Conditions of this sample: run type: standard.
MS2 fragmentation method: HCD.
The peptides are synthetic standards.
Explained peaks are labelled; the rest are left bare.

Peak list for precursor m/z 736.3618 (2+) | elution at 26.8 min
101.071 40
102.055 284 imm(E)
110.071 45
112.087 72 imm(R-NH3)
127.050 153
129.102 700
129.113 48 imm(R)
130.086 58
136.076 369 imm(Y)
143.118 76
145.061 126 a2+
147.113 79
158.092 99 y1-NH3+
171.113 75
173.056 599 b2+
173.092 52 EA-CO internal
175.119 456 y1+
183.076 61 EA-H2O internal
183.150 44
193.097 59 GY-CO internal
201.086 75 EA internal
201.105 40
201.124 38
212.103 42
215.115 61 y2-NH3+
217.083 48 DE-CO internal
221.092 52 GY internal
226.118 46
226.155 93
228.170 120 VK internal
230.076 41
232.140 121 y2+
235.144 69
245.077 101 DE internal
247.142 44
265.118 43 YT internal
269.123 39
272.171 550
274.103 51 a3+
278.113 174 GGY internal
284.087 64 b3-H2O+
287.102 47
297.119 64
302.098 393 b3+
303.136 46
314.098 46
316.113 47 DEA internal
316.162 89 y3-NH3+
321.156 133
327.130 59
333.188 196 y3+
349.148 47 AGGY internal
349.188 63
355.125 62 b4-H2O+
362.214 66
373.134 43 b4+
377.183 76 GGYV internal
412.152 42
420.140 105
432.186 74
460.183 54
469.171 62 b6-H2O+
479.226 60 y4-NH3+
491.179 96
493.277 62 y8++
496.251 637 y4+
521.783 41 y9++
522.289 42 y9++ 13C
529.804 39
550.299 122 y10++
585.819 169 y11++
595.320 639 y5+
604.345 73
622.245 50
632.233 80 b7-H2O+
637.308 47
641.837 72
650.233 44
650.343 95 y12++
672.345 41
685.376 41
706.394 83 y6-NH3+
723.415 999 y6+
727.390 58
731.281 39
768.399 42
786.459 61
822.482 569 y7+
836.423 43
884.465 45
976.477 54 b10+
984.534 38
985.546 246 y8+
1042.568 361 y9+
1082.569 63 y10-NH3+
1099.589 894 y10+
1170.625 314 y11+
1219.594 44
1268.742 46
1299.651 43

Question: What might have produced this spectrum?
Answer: GDEAGGYVKVYTGR
Assignment confidence: confident, 99%
Other contenders: -

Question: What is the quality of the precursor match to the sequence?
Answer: The computed m/z is 736.3624; the error is therefore -0.9 ppm.

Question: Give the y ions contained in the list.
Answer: y1, y2, y3, y4, y5, y6, y7, y8, y9, y10, y11 and y12.